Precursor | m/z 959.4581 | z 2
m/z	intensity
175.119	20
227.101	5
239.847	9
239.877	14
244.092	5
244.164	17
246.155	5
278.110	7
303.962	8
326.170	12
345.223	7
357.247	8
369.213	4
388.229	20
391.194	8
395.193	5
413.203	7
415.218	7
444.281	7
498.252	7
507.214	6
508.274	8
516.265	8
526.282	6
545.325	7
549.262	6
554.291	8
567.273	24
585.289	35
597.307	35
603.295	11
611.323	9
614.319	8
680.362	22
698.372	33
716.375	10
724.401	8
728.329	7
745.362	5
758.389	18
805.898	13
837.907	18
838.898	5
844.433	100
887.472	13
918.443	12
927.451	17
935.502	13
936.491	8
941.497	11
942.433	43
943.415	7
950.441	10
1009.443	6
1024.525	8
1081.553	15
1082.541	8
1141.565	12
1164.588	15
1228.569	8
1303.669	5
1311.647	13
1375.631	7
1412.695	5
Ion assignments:
175.119 y1
244.092 b2
246.155 y2
345.223 y3
507.214 b9-18^2
611.323 y5
724.401 y6
837.907 y14^2
887.472 y7
927.451 precursor-64^2
950.441 precursor-18^2
1024.525 y8
1081.553 y9
1164.588 y10-64
1228.569 y10
1311.647 y11-64
1375.631 y11
1412.695 y12-64
Top candidate: ENPTTFM(+15.99)GHYLHEVAR (prob. 0.90)
Precursor error: +9.2 ppm
Explained intensity: 23%
Cleavages seen: 11 of 15
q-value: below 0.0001
Protein's organism: Mus musculus
Precursor neutral mass: 1916.902 Da
Order not shown by the fragments: E1-N2, P3-T5, H12-E13

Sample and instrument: Origin (species): Mus musculus. Cleavage enzyme: trypsin. Tandem mass spectra were obtained on Q Exactive HF by means of HCD fragmentation.